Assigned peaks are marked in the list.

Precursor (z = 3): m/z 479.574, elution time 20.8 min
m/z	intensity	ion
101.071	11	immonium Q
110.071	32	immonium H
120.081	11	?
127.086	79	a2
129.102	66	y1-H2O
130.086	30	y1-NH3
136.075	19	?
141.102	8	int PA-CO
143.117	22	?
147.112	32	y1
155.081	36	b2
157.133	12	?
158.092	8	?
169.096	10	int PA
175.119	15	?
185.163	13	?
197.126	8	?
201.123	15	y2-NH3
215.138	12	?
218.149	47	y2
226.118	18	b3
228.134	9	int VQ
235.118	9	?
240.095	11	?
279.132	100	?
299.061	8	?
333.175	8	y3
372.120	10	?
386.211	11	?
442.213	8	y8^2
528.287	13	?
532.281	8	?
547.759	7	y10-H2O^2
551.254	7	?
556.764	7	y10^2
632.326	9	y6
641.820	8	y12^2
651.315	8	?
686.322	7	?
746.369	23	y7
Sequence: GPAVQTHNALDDAK
Reliability: 99%
Runners-up: -
Theoretical neutral mass: 1435.7056 Da; Intensity explained: 60%; Bonds covered: 9 of 13; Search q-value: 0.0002; Species: Nitrospira moscoviensis; Measured neutral mass: 1435.700 Da; Residues the ladder does not order: G1-P2, Q5-T6, A9-D11

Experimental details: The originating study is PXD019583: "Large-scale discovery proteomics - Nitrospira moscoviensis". The origin of the sample is Nitrospira moscoviensis. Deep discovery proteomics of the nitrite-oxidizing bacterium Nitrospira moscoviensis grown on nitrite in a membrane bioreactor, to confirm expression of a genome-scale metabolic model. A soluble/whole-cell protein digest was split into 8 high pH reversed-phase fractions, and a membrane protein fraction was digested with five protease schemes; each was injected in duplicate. Proteolysis was carried out with trypsin. Which instrument? Q Exactive.